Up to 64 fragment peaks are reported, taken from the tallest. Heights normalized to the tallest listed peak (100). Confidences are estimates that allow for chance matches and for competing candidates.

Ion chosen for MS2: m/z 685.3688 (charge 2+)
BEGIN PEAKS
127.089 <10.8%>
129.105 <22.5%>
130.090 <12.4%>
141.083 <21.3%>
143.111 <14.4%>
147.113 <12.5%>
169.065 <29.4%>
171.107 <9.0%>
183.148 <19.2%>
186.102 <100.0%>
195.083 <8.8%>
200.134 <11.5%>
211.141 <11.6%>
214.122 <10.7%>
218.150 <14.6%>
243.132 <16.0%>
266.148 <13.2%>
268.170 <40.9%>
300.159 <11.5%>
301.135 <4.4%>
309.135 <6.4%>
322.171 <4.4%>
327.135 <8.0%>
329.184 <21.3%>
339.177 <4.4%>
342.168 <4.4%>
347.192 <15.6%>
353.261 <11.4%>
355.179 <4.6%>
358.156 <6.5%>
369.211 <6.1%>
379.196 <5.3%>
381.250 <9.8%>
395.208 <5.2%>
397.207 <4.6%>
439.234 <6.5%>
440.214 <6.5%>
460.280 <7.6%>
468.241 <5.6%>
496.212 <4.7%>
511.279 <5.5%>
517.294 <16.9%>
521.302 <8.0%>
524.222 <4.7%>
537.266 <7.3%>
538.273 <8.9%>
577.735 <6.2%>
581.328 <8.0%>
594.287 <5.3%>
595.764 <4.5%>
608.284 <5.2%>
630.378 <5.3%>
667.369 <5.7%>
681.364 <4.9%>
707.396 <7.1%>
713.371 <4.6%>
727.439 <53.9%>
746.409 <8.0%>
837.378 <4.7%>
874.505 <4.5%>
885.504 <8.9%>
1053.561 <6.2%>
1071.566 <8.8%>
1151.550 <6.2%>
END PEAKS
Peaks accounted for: {"y1": 147.11, "y2": 218.15, "y3": 347.19, "y4": 460.28, "y5": 517.29, "y6": 630.38, "y7": 727.44, "y9": 885.50, "y11": 1071.57, "y3-H2O": 329.18, "y11-H2O": 1053.56, "int GTPL": 369.21, "int PLGI": 381.25, "int PLGIEA": 581.33}
Top hit: ANIGEGTPLGIEAK, high, 99%
Monoisotopic mass: 1368.7249 Da; Precursor error: -1.3 ppm; Intensity explained: 26%; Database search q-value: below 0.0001; Protein match: Adenylate kinase (adk, P49973); Residues whose order the peaks leave open: A1-I3, G4-E5, G6-T7

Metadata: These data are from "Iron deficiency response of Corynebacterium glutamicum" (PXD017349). The sample under study is from Corynebacterium glutamicum ATCC 13032. The study examines how the soil bacterium Corynebacterium glutamicum adjusts its proteome to iron limitation during growth in glucose minimal medium. Wild-type cells were grown with regular (36 µM) or low (1 µM) iron in biological triplicates, with technical replicates, and harvested in late exponential phase. They were analysed by shotgun nanoLC-MS/MS and SWATH-MS quantification. Sample details: strain: ATCC 13032; genotype: wild type; material: cells; medium: glucose minimal medium; time: late exponential phase; treatment: regular iron; dose: 36 µM iron. enzyme=trypsin. The peptides were measured on TripleTOF 6600.